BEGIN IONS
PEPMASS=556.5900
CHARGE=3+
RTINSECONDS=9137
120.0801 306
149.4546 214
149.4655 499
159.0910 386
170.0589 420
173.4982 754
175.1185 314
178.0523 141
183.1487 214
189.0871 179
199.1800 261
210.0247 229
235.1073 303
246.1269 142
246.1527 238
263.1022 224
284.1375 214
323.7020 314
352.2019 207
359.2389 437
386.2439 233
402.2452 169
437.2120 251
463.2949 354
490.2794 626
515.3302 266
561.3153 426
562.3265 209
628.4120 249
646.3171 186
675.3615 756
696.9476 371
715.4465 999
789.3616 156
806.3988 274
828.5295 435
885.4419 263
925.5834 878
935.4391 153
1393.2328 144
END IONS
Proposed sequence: STGGGLMEEMNAMLAR - 99%
Mods: none | Molecular formula: C66H114N20O24S3 | Theoretical neutral mass: 1666.7477 Da | Backbone bonds with an ion: 9 of 15
What each peak is: 175.1185 y_1, 246.1527 y_2, 359.2389 y_3, 490.2794 y_4, 561.3153 y_5, 675.3615 y_6, 806.3988 y_7, 935.4391 y_8, 189.0871 b_2

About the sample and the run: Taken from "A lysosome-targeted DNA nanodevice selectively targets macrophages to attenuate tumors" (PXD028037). Organism: Mus musculus. Enzymatic digestion was performed using trypsin. For these measurements the instrument was Orbitrap Fusion Lumos and fragmentation was done by HCD.